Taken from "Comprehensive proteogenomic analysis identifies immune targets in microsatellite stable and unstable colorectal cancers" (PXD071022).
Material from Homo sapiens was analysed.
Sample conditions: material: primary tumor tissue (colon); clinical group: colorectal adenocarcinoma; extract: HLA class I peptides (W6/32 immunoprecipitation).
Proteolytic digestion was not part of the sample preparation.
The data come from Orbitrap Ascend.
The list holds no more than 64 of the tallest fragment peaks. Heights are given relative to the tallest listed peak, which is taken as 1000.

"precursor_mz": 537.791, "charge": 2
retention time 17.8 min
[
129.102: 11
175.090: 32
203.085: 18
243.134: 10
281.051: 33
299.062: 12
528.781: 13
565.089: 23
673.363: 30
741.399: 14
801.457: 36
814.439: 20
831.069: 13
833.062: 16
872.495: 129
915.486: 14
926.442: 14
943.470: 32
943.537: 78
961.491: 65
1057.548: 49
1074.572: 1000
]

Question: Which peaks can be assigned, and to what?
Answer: 1074.572 = p+ | 872.495 = y7+ | 943.537 = y8+ | 801.457 = y6+ | 175.090 = a2+ | 943.470 = b8+ | 673.363 = y5+ | 814.439 = b7+ | 203.085 = b2+ | 915.486 = a8+ | 528.781 = p-H2O++ | 243.134 = y2-H2O+

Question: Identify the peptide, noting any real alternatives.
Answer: MAAKRQQEL
Posterior probability: 0.99

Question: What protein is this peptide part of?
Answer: Catenin alpha-1 (CTNNA1, P35221), residues 190 to 198.

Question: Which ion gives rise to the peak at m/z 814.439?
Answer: The ion b7+ gives the peak at m/z 814.439; it corresponds to the first 7 residues (MAAKRQQ), charge 1+.

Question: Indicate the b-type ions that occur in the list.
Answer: b2, b7 and b8.

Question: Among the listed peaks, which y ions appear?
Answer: y5, y6, y7 and y8.